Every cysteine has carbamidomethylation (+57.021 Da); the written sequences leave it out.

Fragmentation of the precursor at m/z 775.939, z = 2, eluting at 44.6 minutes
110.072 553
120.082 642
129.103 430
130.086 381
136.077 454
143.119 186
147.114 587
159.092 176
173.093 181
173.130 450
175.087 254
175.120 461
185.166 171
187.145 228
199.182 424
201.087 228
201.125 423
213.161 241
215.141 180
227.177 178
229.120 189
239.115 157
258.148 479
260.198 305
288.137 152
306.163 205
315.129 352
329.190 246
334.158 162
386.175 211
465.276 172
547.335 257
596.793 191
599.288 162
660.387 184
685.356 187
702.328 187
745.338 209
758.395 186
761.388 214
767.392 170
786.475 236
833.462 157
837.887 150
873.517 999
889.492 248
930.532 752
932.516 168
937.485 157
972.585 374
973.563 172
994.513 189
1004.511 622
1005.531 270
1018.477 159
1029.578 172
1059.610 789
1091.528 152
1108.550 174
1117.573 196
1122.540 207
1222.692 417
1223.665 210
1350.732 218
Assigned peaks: y1 +R (175.120) | y7 (786.475) | y8 +S (873.517) | y9 +V (972.585) | y10 +S (1059.610) | y11 +Y (1222.692) | y13 +GA (1350.732) | b2 +SL (201.125) | b3 +G (258.148) | b11-H2O (1004.511) | a2 (173.130) | immonium Y (136.077)
Ranked matches:
1. SLGAYSVSSGIQLIR (prob. 0.99)
Molecular formula: C68H115N19O22
Matched intensity: 32%
Species: Homo sapiens
Termini: one end was not made by the enzyme

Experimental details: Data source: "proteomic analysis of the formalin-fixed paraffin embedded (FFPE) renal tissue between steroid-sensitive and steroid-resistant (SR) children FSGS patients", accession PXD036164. In terms of species, the sample is from Homo sapiens. Sample details: material: kidney biopsy, formalin-fixed paraffin-embedded; clinical group: focal segmental glomerulosclerosis (children). The proteins underwent trypsin digestion. Tandem mass spectra were obtained on Q Exactive HF by means of HCD fragmentation.